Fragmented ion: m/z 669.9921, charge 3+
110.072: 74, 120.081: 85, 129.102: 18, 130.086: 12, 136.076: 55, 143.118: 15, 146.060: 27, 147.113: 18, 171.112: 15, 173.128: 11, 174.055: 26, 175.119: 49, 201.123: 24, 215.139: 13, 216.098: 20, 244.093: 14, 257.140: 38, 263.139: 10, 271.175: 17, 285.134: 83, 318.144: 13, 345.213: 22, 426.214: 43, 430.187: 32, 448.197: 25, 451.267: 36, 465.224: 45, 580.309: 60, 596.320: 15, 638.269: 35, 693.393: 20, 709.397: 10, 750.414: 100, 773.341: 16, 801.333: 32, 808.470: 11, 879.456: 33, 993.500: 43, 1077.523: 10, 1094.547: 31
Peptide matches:
1) HFYW(kyn)YLTNEGIEYLR (90%)
Formula: C96H130N22O26
Theoretical neutral mass: 2006.9527 Da
Mass error: +0.9 ppm
Matched intensity: 76%
Backbone bonds with an ion: 12 of 14
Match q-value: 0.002
Measured neutral mass: 2006.954 Da
Peaks accounted for: imm(H) = 110.072; imm(F) = 120.081; imm(Y) = 136.076; GI-CO internal = 143.118; GI internal = 171.112; y1 = 175.119; LT internal = 215.139; TN internal = 216.098; NE internal = 244.093; a2 = 257.140; y2-NH3 = 271.175; b2 = 285.134; b3-H2O = 430.187; b3 = 448.197; y3 = 451.267; y4 = 580.309; b4 = 638.269; y5 = 693.393; y6 = 750.414; a5 = 773.341; b5 = 801.333; y7 = 879.456; y8 = 993.500; y9-NH3 = 1077.523; y9 = 1094.547

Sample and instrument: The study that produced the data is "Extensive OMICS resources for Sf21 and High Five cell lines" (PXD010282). Species in the dataset: Spodoptera frugiperda and Trichoplusia ni. The sample: strain: Sf21; material: cells; extract: tryptic peptides, high pH reversed-phase prefractionated; method: MaxQuant Andromeda peak list, HCD FTMS. The protein sample was treated with trypsin for digestion. The peak lists were processed by MaxQuant, which moves fragments of known charge to their 1+ m/z.